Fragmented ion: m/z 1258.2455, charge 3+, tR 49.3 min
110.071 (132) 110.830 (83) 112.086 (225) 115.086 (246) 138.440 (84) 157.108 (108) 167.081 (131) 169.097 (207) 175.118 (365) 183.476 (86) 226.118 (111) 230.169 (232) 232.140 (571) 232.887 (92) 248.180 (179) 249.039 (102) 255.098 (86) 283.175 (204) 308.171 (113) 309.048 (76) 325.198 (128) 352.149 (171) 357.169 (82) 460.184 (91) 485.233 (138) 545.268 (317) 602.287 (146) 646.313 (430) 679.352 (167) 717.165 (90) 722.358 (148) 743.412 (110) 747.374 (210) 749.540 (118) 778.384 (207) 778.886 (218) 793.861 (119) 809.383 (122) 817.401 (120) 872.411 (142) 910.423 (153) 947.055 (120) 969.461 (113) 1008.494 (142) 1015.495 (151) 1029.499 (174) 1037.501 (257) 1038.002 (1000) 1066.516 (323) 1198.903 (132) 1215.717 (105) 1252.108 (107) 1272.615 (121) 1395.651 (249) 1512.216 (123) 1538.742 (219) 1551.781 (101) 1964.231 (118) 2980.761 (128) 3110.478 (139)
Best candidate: [Acetyl]-M[Oxidation]EPAPARS[Phospho]PRPQQDPARPQEPTMPPPETPSEGR, 90%
Calculated mass: 3771.7135 Da
Matched intensity: 39%
Source protein: Protein PML (PML, P29590)
Position in protein: 1-33
Matched peaks:
y1 175.118
y2 232.140
y5 545.268
y6 646.313
y8 872.411
y9 969.461
y9^2 485.233
y10 1066.516
y13 1395.651
y19^2 1037.501
y1-H2O 157.108
b2-CH4SO 255.098
b3-CH4SO 352.149
b7-CH4SO 747.374
PAR internal 325.198
PARPQE internal 679.352
PRPQQD internal 722.358
imm. R-NH3 112.086

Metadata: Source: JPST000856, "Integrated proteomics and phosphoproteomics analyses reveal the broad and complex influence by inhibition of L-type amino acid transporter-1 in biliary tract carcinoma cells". The sample material stems from Homo sapiens. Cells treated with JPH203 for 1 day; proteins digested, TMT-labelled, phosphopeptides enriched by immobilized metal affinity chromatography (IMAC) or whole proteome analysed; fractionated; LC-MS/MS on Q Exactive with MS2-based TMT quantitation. Recorded for this sample: strain: KKU-100; material: biliary tract cancer cells; extract: IMAC phosphopeptide enrichment. Enzymatic digestion was performed using trypsin. Instrument = Q Exactive.